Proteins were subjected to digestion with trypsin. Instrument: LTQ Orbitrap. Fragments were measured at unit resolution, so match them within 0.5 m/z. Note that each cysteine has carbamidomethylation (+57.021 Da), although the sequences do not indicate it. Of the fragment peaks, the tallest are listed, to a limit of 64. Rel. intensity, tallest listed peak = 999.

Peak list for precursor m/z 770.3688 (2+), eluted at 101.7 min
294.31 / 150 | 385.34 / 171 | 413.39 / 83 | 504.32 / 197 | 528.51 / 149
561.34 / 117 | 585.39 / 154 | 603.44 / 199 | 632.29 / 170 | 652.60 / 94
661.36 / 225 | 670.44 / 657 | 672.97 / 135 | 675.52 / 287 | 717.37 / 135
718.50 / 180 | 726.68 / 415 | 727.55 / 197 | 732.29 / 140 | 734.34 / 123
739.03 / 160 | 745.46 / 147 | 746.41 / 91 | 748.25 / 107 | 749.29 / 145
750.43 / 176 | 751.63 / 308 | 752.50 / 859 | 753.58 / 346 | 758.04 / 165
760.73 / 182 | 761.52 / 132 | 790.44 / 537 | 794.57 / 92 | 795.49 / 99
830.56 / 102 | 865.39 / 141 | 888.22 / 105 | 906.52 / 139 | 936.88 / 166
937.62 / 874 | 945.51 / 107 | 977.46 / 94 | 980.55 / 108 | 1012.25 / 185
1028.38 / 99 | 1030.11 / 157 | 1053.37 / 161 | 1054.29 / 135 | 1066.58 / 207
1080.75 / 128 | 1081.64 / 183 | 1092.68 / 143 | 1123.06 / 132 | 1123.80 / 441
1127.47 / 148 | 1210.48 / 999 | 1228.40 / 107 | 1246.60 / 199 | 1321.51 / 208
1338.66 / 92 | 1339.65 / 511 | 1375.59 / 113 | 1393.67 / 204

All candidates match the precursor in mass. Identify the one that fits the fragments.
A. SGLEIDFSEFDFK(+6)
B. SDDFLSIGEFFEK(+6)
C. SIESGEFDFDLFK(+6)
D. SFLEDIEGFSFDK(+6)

It is C, SIESGEFDFDLFK(+6).

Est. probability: 99%
Fragment ions: 1210.48 -> y10+, 937.62 -> y7+, 670.44 -> y11++, 790.44 -> y6+, 1339.65 -> y11+, 1123.80 -> y9+, 726.68 -> y12++, 675.52 -> y5+, 1066.58 -> y8+, 603.44 -> b6+, 750.43 -> b7+, 585.39 -> b6-H2O+, 528.51 -> y4+, 1127.47 -> b10+, 865.39 -> b8+, 732.29 -> b7-H2O+, 413.39 -> y3+